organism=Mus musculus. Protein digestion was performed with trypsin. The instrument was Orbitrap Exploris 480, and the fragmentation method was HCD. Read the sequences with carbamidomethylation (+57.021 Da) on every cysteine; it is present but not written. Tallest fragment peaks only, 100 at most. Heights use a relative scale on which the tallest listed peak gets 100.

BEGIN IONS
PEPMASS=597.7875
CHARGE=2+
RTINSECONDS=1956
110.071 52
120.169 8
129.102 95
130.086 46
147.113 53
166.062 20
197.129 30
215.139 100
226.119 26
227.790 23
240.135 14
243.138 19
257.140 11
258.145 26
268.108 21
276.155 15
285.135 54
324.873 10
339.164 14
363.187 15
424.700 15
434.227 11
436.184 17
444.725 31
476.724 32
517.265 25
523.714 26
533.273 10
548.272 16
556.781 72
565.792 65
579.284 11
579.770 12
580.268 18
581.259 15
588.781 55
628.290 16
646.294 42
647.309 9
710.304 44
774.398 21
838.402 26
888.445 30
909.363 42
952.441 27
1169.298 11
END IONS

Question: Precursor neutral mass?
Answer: In daltons, 1193.560, from (m/z − 1.00728) × 2.

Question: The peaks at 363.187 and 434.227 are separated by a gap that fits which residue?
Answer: The step is 71.040; alanine (A) has residue mass 71.037 and matches it.

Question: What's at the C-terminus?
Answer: Lysine, i.e. K.

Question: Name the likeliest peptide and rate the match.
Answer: ELNKEM(ox)ASEK [secure]

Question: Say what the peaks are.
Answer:
mz,ion
215.139,a2
129.102,y1-H2O
565.792,p-CH4SO++
588.781,p-H2O++
147.113,y1
130.086,y1-NH3
710.304,y6
476.724,y8++
444.725,y8-CH4SO++
888.445,y8-CH4SO
952.441,y8
258.145,y2-H2O
838.402,y7
517.265,y5-CH4SO
774.398,y7-CH4SO
581.259,y5
276.155,y2
363.187,y3
339.164,b3-H2O
434.227,y4
533.273,y9++

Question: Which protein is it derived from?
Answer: Ribosome-binding protein 1 (Rrbp1, Q99PL5), residues 928 to 937.

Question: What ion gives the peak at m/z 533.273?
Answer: At m/z 533.273: y9++, corresponding to the last 9 residues (LNKEMASEK), charge 2+.

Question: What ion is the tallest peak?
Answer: The signal at m/z 215.139 is annotated a2: the first 2 residues (EL), charge 1+, minus CO.

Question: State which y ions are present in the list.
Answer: y1, y2, y3, y4, y5, y6, y7, y8 and y9.